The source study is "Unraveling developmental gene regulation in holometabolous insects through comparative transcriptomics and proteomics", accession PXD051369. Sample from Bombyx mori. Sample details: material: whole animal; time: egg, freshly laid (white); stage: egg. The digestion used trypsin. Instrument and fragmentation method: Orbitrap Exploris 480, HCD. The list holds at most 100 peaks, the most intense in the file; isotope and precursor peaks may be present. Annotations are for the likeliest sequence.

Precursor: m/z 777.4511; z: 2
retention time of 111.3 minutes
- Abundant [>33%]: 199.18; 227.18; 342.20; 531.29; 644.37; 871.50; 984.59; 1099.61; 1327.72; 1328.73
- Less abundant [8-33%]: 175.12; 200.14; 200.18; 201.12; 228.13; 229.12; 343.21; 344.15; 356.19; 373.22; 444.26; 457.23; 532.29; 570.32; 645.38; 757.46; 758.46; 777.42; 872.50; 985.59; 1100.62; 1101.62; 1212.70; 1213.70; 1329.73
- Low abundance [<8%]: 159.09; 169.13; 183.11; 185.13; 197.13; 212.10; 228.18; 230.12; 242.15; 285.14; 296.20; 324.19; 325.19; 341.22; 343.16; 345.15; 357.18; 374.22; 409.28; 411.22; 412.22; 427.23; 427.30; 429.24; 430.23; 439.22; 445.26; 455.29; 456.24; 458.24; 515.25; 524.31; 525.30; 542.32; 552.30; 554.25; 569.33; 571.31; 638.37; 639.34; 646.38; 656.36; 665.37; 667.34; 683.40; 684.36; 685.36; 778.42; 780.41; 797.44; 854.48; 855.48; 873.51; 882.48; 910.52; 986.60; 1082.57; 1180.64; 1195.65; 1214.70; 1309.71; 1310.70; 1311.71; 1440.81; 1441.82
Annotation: 175.12 [y1+], 183.11 [internal-LS-H2O], 199.18 [a2+], 200.14 [internal-IN-CO], 200.18 [a2+ 13C], 201.12 [internal-LS], 227.18 [b2+], 228.13 [internal-IN], 228.18 [b2+ 13C], 229.12 [internal-ID], 230.12 [internal-ID 13C], 324.19 [b3-H2O+], 341.22 [internal-INI], 342.20 [b3+], 343.16 [internal-DIN], 343.21 [b3+ 13C], 344.15 [internal-DLD], 345.15 [internal-DLD 13C], 356.19 [y3-NH3+], 373.22 [y3+], 374.22 [y3+ 13C], 427.23 [y4-NH3+], 444.26 [y4+], 445.26 [y4+ 13C], 455.29 [b4+], 457.23 [internal-IDLD], 458.24 [internal-IDLD 13C], 531.29 [y5+], 532.29 [y5+ 13C], 542.32 [a5+], 552.30 [b5-H2O+], 570.32 [b5+], 571.31 [b5+ 13C], 644.37 [y6+], 645.38 [y6+ 13C], 646.38 [y6+ 13C2], 683.40 [b6+], 757.46 [y7+], 758.46 [y7+ 13C], 780.41 [b7-NH3+], 797.44 [b7+], 854.48 [y8-NH3+], 855.48 [y8-NH3+ 13C], 871.50 [y8+], 872.50 [y8+ 13C], 873.51 [y8+ 13C2], 910.52 [b8+], 984.59 [y9+], 985.59 [y9+ 13C], 986.60 [y9+ 13C2], 1099.61 [y10+], 1100.62 [y10+ 13C], 1101.62 [y10+ 13C2], 1212.70 [y11+], 1213.70 [y11+ 13C], 1214.70 [y11+ 13C2], 1309.71 [y12-H2O+], 1310.70 [y12-NH3+], 1311.71 [y12-NH3+ 13C], 1327.72 [y12+], 1328.73 [y12+ 13C], 1329.73 [y12+ 13C2], 1440.81 [y13+], 1441.82 [y13+ 13C]
Putative IDs:
1. LIDLDINILSAPTR (prob. 99%)
Molecular formula: C69H120N18O22
Calculated mass: 1552.8825 Da
Mass error: +3.3 ppm
Matched intensity: 89%
Bond coverage: 12 of 13
Precursor neutral mass: 1552.888 Da
Termini: one end was not made by the enzyme